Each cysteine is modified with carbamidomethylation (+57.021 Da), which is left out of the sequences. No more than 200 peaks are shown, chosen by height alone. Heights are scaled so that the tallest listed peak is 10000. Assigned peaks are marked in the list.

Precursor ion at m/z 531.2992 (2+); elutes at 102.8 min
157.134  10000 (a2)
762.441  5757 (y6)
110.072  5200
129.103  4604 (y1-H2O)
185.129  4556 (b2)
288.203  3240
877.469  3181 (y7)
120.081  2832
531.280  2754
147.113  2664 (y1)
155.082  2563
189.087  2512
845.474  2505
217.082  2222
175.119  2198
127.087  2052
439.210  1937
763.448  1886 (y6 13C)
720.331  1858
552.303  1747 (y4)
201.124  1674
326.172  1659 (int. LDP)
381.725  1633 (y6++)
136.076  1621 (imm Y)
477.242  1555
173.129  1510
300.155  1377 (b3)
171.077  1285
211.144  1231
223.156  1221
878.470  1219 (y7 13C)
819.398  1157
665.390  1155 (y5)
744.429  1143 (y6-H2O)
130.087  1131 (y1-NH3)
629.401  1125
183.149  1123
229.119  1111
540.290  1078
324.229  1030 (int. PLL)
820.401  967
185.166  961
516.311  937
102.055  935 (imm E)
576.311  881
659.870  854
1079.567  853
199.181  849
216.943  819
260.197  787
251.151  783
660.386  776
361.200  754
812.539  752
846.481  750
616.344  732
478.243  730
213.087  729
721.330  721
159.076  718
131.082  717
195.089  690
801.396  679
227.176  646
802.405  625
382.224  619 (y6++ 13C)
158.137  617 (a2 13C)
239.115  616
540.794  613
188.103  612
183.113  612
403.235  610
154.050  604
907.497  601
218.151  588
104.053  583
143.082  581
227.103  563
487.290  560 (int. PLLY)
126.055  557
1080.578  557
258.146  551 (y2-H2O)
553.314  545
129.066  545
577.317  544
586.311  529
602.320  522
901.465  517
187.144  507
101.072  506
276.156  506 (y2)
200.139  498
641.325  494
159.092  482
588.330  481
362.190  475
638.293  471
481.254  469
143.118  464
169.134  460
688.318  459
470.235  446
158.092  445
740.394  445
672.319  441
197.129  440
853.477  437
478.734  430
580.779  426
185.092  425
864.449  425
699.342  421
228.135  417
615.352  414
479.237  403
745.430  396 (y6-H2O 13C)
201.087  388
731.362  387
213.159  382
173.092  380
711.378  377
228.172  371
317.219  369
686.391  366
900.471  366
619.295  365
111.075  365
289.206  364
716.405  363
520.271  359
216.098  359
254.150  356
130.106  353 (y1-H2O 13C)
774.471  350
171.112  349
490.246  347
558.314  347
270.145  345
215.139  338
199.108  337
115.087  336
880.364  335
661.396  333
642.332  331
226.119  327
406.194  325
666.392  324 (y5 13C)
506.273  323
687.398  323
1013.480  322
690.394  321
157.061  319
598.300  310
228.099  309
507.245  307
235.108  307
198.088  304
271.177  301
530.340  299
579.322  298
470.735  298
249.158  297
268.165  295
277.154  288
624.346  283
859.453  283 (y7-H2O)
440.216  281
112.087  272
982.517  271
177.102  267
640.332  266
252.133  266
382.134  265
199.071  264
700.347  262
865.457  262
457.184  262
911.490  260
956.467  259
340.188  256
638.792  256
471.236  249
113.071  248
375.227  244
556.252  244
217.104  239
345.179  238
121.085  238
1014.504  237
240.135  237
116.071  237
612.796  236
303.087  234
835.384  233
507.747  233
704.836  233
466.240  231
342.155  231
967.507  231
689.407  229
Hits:
  ALDPLLYEK, probability 99%
Theoretical neutral mass: 1060.5805 Da
Precursor error: +3.2 ppm
Matched intensity: 32%
From protein: Geranylgeranyl transferase type-2 subunit alpha (RABGGTA, Q92696)

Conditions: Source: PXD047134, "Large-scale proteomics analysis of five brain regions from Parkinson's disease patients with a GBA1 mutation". Sampled organism(s): Homo sapiens. Recorded for this sample: material: brain tissue; clinical group: idiopathic Parkinson's disease. The protease used was trypsin. How were the spectra acquired? On Q Exactive HF, using HCD.